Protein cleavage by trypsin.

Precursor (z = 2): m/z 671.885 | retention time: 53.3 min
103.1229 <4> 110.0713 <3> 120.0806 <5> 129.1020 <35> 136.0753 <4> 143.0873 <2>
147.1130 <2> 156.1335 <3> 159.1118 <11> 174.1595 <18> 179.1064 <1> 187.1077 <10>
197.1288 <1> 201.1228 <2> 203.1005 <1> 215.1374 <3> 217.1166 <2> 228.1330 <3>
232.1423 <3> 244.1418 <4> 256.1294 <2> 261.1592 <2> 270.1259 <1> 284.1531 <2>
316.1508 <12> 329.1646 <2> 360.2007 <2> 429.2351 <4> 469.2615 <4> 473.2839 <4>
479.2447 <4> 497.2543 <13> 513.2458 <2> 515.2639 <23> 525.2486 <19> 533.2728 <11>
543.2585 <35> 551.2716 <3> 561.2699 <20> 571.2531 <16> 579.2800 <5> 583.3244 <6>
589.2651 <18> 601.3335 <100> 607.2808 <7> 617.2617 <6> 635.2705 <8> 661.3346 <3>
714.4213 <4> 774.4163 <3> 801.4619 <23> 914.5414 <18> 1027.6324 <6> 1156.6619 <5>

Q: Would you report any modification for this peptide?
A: No, there is none to report.

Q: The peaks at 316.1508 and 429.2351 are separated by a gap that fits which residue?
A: The gap amounts to 113.0843; the matching residue is leucine or isoleucine (L/I) at residue mass 113.0841.

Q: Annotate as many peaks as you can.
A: 232.1423 y2 | 360.2007 y3 | 473.2839 y4 | 714.4213 y6 | 801.4619 y7 | 914.5414 y8 | 1027.6324 y9 | 1156.6619 y10 | 187.1077 b2 | 316.1508 b3 | 429.2351 b4 | 159.1118 a2

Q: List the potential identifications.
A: SVEIISQIIQGR [high]

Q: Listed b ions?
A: b2, b3 and b4.

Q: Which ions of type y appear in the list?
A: y2, y3, y4, y6, y7, y8, y9 and y10.